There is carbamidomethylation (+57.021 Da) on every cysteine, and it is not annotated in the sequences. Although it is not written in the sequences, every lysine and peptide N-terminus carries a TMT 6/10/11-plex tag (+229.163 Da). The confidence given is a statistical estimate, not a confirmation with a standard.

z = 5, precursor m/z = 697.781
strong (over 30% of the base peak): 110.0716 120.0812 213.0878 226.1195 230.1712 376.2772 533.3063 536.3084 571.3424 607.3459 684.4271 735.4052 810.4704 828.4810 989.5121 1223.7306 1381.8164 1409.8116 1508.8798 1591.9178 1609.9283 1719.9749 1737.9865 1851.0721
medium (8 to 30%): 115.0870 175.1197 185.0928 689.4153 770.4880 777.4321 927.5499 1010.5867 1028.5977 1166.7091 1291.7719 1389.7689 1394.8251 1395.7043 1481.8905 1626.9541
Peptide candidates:
- GTLKGHNGWVTQIATTPQFPDMILSASR | 90%
Chemical formula: C150[13C]8H252N40[15N]2O44S
Matched intensity: 61%
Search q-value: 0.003
Organism: Homo sapiens
Measured neutral mass: 3483.869 Da
Matched peaks:
y1	175.1197
y5	533.3063
y7	777.4321
y9	989.5121
b7	1166.7091
b8	1223.7306
b9	1409.8116
b10	1508.8798
b11	1609.9283
b12	1737.9865
b13	1851.0721
b11-H2O	1591.9178
b12-H2O	1719.9749
a9	1381.8164
internal PD-CO	185.0928
internal PD	213.0878
internal PQ	226.1195
Imm-H	110.0716
Imm-F	120.0812
intact tag	230.1712

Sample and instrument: Sample source (organism): Homo sapiens. Sample details: strain: iPSC line with NKX2-1 GFP and SFTPC tdTomato reporters; material: iPSC-derived alveolar epithelial type 2 cells; genotype: doxycycline-inducible KRAS G12D in AAVS1; extract: whole proteome; tmt mix: doxycycline vs vehicle. The peptides result from digestion with trypsin. What were the spectra measured on? Q Exactive HF-X. Processing: isotope clusters collapsed and converted to charge 1; other peaks left as measured.